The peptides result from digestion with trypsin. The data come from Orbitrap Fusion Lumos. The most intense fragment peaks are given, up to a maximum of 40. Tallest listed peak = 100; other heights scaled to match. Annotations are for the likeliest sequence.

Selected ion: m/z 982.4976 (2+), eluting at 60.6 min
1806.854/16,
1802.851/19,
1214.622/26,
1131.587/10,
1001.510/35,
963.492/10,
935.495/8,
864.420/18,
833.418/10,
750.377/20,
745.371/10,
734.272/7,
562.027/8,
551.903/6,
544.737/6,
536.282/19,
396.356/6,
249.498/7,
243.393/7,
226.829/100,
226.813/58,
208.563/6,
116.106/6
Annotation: 1001.510 is y9; 1214.622 is y11; 750.377 is b4; 536.282 is y4; 864.420 is b5; 833.418 is y7; 963.492 is b6; 1131.587 is b8; 935.495 is a6
Call: [+304.2071]-SGWDNVPAPAEPTYR 0.90
Modified residues: a TMTpro tag on the N-terminus | Calculated mass: 1962.9760 Da | Precursor error: +2.3 ppm | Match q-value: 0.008 | Measured neutral mass: 1962.981 Da